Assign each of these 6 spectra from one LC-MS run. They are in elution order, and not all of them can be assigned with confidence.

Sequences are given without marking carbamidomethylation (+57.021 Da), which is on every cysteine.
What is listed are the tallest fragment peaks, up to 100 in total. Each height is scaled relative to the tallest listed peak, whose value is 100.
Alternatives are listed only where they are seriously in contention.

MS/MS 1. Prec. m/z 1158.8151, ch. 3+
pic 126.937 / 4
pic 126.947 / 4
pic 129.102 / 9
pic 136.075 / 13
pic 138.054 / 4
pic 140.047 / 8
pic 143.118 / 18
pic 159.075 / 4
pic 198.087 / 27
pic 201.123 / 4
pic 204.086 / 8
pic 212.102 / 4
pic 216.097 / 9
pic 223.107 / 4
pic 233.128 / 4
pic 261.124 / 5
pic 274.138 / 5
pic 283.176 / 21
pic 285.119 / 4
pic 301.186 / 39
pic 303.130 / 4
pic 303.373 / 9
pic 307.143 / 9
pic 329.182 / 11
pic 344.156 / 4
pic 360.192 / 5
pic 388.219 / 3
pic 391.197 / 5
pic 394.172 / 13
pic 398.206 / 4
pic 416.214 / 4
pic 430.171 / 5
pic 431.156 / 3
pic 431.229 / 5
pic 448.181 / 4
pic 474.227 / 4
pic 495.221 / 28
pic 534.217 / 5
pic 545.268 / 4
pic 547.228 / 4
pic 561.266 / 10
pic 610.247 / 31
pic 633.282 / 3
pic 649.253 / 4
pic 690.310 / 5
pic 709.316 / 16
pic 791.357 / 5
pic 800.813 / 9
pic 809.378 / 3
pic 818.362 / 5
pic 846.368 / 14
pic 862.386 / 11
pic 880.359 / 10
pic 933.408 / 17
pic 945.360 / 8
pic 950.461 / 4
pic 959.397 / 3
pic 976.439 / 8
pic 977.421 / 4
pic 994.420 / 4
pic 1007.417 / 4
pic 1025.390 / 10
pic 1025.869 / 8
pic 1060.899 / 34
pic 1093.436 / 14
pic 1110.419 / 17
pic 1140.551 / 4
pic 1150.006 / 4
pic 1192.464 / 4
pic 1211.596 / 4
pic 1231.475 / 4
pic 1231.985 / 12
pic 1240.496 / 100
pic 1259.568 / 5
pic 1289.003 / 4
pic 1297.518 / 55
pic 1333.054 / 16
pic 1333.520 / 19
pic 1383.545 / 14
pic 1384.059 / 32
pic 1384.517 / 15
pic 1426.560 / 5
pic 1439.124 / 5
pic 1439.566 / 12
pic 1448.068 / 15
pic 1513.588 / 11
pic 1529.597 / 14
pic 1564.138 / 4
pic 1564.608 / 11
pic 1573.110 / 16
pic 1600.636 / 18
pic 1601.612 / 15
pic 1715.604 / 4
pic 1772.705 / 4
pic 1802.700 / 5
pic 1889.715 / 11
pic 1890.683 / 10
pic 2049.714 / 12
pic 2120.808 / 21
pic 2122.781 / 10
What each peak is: y2 +CK at 307.143, y3 +S at 394.172, y4 +T at 495.221, y5 +D at 610.247, y6 +V at 709.316, y7 +H at 846.368, y8 +S at 933.408, y9 +C at 1093.436, y9(2+) at 547.228, y10 +F at 1240.496, y11 +G at 1297.518, y12 +E at 1426.560, y13 +S at 1513.588, y14 +S at 1600.636, y14(2+) at 800.813, y16 +SD at 1802.700, y17 +S at 1889.715, y17(2+) at 945.360, y18(2+) +C at 1025.390, y19 +A at 2120.808, y19(2+) at 1060.899, y20(2+) +V at 1110.419, y24(2+) at 1333.054, y25(2+) +T at 1383.545, y26(2+) +E at 1448.068, y27(2+) +Y at 1529.597, y28(2+) +S at 1573.110, b2 +GT at 159.075, b3 +G at 216.097, b4 +I at 329.182, b5 +S at 416.214, b8 +YET at 809.378, y1-H2O at 129.102, y22-H2O(2+) at 1231.475, y22-NH3(2+) at 1231.985, y23-NH3(2+) at 1289.003, y26-NH3(2+) at 1439.566, y28-H2O(2+) at 1564.138, y28-NH3(2+) at 1564.608, b3-H2O at 198.087, b5-H2O at 398.206, b6-H2O at 561.266, b7-H2O at 690.310, b8-H2O at 791.357, b9-H2O at 862.386, b10-H2O at 976.439, b10-NH3 at 977.421, a4 at 301.186, a5 at 388.219, internal-IS at 201.123, internal-NP at 212.102, internal-PY-CO at 233.128, internal-PY at 261.124, internal-PYV at 360.192, internal-PYVA at 431.229, Imm-Y at 136.075, y25(2+) 13C at 1384.059
First choice: GTGISYETANPYVACSSDSSEGFCSHVDTSCK at M+1
ID confidence: very high, 99%

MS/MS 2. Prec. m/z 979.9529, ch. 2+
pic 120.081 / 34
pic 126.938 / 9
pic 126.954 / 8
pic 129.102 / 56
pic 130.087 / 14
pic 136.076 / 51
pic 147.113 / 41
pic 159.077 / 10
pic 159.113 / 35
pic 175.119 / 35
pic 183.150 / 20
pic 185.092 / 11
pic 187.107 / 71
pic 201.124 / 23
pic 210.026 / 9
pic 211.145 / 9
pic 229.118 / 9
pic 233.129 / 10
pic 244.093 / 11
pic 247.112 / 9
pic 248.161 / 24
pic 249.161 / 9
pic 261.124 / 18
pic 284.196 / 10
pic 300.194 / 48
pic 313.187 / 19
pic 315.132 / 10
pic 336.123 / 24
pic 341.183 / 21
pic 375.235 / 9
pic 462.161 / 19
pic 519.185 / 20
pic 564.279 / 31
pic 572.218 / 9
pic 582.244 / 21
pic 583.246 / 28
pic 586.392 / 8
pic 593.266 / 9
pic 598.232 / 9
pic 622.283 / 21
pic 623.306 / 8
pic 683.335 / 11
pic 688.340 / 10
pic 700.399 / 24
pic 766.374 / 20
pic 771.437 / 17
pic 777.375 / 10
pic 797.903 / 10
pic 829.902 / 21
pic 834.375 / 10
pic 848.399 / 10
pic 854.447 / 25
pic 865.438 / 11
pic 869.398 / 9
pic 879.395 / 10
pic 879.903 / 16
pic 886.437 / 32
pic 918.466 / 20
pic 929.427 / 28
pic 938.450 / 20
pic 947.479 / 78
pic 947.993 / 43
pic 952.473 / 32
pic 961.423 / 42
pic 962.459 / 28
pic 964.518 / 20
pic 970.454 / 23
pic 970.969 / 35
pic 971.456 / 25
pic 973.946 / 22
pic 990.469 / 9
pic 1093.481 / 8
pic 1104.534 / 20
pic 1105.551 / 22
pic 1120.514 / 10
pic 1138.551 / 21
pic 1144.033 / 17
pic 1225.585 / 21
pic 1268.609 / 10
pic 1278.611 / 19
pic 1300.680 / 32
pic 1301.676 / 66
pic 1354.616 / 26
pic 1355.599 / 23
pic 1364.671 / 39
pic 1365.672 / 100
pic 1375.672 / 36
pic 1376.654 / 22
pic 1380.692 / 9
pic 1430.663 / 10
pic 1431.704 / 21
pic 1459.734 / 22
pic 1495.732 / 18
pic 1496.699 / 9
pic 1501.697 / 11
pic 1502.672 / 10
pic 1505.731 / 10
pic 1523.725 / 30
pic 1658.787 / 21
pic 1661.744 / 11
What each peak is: y1 +R at 175.119, y4 +PEY at 564.279, y6 +TT at 766.374, y7 +V at 865.438, y8 +S at 952.473, y9 +W at 1138.551, y10 +S at 1225.585, y11 +E at 1354.616, y12 +F at 1501.697, parent-H2O(2+) at 970.454, Imm-F at 120.081, Imm-Y at 136.076
First choice: AANEAFESWSVTTPEYR at M+1
ID confidence: high, 90%

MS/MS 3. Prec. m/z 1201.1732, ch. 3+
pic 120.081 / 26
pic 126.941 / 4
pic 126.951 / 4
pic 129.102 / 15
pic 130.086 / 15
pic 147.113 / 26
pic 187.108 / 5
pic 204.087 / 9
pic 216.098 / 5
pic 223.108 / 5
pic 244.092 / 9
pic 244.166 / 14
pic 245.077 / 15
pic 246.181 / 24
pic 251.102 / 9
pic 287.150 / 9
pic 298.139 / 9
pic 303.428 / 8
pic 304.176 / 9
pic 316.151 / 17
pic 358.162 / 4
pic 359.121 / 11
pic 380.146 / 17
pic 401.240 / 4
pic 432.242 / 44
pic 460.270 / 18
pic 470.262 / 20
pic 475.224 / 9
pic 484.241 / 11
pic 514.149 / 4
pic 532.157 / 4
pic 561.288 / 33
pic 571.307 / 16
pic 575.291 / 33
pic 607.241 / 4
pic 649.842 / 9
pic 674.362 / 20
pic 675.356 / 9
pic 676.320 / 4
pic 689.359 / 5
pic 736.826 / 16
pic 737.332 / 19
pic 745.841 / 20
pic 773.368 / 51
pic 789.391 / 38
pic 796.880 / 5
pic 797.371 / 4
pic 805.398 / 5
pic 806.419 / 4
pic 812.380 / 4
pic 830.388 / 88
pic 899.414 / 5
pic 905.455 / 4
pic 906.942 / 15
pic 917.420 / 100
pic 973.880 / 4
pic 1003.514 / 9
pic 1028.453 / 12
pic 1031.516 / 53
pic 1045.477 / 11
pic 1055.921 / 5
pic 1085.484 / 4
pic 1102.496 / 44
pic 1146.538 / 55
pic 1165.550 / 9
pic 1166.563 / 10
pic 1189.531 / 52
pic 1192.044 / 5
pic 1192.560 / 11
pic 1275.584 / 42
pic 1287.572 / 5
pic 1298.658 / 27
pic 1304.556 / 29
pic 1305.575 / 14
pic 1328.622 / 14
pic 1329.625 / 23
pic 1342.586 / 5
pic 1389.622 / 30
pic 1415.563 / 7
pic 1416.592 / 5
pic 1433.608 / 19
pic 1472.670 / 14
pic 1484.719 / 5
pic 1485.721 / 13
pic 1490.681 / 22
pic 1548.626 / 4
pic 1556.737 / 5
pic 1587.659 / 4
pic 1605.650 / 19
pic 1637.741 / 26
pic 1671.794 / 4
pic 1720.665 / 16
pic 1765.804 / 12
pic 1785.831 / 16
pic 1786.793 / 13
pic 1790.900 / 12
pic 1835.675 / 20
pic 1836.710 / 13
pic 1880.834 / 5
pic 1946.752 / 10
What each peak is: y1 +K at 147.113, y2 +V at 246.181, y4 +GE at 432.242, y5 +E at 561.288, y6 +D at 676.320, y7 +P at 773.368, y8 +G at 830.388, y9 +S at 917.420, y10 +Q at 1045.477, y11 +G at 1102.496, y12 +S at 1189.531, y13 +D at 1304.556, y14 +E at 1433.608, y15 +D at 1548.626, y16 +G at 1605.650, y17 +D at 1720.665, y20(2+) +FQD at 1055.921, b2 +FR at 304.176, b4 +GV at 460.270, b5 +D at 575.291, b6 +V at 674.362, b7 +D at 789.391, b9 +EL at 1031.516, b10 +D at 1146.538, b11 +E at 1275.584, b12 +N at 1389.622, b13 +T at 1490.681, b13(2+) at 745.841, b14 +F at 1637.741, b15 +Q at 1765.804, b16 +D at 1880.834, y1-H2O at 129.102, y1-NH3 at 130.086, y8-H2O at 812.380, y9-H2O at 899.414, y10-NH3 at 1028.453, y11-NH3 at 1085.484, y19-NH3 at 1946.752, y19-NH3(2+) at 973.880, b2-NH3 at 287.150, b13-H2O at 1472.670, b13-NH3(2+) at 737.332, a9 at 1003.514, internal-NT at 216.098, internal-EN at 244.092, internal-DE at 245.077, internal-DEL at 358.162, internal-DEN at 359.121, Imm-F at 120.081
First choice: FRGVDVDELDENTFQDDGDEDSGQSGPDEGEVK at M+1
ID confidence: very high, 99%

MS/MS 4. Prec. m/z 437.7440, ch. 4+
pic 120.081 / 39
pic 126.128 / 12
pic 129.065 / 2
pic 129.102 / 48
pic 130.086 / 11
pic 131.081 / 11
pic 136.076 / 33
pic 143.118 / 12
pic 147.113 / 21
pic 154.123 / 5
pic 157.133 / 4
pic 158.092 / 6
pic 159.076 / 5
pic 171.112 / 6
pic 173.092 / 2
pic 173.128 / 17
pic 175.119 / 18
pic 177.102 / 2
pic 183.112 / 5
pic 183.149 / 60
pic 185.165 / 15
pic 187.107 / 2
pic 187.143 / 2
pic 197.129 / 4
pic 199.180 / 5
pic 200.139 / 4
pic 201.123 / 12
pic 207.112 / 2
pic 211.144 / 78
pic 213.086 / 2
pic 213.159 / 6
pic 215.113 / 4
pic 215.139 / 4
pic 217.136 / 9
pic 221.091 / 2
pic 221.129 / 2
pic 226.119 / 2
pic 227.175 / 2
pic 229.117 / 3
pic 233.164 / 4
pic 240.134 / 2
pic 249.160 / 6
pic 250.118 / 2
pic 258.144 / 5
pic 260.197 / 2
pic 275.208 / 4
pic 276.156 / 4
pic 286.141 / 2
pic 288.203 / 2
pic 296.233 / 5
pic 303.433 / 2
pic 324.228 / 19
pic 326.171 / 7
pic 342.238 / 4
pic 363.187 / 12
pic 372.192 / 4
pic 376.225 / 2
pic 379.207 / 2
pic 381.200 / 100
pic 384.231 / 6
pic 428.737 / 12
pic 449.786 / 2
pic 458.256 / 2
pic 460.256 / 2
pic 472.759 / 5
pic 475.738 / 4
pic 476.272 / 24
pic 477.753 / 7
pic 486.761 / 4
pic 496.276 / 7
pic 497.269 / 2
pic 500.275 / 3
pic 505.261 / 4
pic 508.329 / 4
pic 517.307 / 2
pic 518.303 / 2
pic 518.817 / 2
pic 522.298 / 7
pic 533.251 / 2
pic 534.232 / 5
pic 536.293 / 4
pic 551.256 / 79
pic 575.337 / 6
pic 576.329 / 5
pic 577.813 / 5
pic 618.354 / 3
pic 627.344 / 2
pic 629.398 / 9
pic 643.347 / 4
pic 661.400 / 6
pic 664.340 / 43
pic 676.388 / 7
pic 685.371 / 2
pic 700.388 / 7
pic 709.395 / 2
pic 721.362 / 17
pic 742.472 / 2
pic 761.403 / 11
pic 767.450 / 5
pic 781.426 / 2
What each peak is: y1 +K at 147.113, y2 +E at 276.156, y3 +S at 363.187, y4 +L at 476.272, y5 +V at 575.337, y6 +T at 676.388, y16(2+) at 781.426, b4 at 372.192, b11(2+) at 486.761, b12(2+) +V at 536.293, y1-H2O at 129.102, y1-NH3 at 130.086, y2-H2O at 258.144, y3-H2O(2+) at 173.092, b3-NH3 at 240.134, b3-H2O(2+) at 120.081, b11-H2O(2+) at 477.753, b13-H2O(2+) at 577.813, b14-H2O(2+) at 627.344
First choice: KGADKSSLGAGVTVLSEK at M+1
ID confidence: very high, 99%

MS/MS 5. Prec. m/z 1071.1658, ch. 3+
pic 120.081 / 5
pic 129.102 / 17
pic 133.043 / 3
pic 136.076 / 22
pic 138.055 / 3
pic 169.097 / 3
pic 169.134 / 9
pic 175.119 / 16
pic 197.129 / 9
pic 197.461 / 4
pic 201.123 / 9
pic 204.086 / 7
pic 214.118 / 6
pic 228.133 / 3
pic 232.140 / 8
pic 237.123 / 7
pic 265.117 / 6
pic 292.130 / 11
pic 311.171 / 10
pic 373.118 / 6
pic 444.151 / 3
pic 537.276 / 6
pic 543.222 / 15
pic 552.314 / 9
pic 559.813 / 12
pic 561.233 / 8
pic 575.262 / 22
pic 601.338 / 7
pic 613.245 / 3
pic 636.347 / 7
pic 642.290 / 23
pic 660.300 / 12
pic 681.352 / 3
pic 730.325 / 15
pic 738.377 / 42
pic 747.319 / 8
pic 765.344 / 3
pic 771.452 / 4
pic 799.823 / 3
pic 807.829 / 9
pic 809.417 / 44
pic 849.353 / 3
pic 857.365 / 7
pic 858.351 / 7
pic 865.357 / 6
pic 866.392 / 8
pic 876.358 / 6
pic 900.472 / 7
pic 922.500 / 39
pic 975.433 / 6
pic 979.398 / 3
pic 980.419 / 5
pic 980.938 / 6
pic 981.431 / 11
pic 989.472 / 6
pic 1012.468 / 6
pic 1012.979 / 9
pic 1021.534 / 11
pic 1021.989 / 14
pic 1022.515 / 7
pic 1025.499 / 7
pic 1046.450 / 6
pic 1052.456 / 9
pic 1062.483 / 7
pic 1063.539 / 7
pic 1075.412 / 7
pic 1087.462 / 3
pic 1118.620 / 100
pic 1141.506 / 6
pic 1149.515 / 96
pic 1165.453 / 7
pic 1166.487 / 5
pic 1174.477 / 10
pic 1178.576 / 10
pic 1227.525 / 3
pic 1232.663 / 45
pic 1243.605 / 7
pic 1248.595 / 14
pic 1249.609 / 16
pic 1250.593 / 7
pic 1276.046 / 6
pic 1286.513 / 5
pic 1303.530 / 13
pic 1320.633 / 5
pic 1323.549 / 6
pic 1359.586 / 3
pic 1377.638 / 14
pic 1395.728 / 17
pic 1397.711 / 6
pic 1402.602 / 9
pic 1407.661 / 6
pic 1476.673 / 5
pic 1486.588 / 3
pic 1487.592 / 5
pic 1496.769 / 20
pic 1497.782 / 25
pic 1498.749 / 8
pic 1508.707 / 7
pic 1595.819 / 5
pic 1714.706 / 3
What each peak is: y1 +R at 175.119, y4 +YTI at 552.314, y5 +E at 681.352, y6 +G at 738.377, y7 +A at 809.417, y8 +I at 922.500, y10 +PV at 1118.620, y10(2+) at 559.813, y11 +N at 1232.663, y12 +Y at 1395.728, y13 +T at 1496.769, b7 at 865.357, b8 +N at 979.398, b10 +AD at 1165.453, b13 +GTY at 1486.588, b14(2+) +Q at 807.829, b15(2+) +V at 857.365, b18(2+) +TYN at 1046.450, b17-H2O(2+) at 980.419, b25-NH3(2+) at 1402.602, internal-NPV at 311.171, Imm-C(cam) at 133.043, Imm-Y at 136.076, b13 13C at 1487.592, y13 13C at 1497.782
First choice: VKM(+15.99)NCSENADGTYQVTYNPVIAGEYTIR at M+2
ID confidence: very high, 98%

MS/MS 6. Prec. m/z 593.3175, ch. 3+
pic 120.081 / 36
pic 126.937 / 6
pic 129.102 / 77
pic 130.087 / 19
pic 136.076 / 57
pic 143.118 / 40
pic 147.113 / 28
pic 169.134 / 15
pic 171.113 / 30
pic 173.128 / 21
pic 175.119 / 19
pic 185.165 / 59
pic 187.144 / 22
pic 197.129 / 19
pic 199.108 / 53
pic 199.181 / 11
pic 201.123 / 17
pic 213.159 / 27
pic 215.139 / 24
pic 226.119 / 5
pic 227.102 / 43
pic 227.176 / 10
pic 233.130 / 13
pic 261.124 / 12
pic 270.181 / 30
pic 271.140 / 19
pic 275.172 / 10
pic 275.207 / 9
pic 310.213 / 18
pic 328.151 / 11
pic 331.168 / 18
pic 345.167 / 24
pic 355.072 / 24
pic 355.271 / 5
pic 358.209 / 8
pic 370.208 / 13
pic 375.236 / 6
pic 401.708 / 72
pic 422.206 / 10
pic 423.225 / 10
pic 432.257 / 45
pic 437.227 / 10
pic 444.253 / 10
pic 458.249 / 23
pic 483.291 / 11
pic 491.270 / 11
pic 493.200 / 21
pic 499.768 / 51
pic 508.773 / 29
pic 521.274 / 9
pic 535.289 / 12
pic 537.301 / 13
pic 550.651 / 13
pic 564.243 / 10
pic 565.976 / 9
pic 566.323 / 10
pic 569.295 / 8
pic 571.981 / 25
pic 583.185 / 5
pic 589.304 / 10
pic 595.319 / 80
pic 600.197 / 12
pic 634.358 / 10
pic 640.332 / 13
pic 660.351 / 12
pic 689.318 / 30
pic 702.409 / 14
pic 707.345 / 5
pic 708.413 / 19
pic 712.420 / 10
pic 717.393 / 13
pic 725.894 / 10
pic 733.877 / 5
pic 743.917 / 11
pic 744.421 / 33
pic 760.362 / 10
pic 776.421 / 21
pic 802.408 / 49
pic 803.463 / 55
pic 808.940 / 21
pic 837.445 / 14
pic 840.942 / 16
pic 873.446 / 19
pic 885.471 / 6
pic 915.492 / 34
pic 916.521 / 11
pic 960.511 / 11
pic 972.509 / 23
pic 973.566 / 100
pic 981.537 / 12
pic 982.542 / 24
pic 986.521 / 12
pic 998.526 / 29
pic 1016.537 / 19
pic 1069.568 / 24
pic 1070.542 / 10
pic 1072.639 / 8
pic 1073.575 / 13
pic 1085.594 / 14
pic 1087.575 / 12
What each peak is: no ion series assigned
First choice: no confident match

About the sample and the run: The enzyme used for digestion was trypsin. The fragments were produced by HCD.